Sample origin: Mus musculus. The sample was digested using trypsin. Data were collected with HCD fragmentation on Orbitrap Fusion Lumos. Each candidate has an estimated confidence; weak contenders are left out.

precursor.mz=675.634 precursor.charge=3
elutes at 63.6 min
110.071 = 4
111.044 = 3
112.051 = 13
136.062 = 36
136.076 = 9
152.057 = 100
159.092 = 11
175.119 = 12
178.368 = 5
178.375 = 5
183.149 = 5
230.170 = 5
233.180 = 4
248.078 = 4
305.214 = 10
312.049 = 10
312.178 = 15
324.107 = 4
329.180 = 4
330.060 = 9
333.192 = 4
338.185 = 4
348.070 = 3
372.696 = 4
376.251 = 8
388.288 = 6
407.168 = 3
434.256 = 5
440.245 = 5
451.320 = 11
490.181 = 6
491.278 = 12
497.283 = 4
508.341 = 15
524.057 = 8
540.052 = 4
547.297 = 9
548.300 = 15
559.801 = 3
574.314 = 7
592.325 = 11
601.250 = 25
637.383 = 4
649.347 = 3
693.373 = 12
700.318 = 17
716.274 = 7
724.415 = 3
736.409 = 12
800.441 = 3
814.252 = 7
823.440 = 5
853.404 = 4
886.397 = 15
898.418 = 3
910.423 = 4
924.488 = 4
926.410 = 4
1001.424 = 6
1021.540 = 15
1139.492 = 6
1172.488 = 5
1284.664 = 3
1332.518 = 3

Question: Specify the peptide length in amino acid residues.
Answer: It contains 14 residues.

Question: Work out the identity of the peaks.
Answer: y1 +R at 175.119 | y2 +H at 312.178 | y4 +C[Carbamidomethyl]E at 601.250 | y5 +V at 700.318 | y6 +W at 886.397 | y7 +D at 1001.424 | y9 +GN at 1172.488 | y10 +C[Carbamidomethyl] at 1332.518 | b1 +[TMTpro]-A at 376.251 | b2 +D at 491.278 | b3 +T at 592.325 | b4 +T at 693.373 | b5 +C[Carbamidomethyl] at 853.404 | b6 +G at 910.423 | b8 +ND at 1139.492 | b3-H2O at 574.314 | Imm-H at 110.071 | Imm-W at 159.092 | intact tag at 305.214

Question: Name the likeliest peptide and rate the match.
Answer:
1. [TMTpro]-ADTTC[Carbamidomethyl]GNDWVC[Carbamidomethyl]EHR: almost certain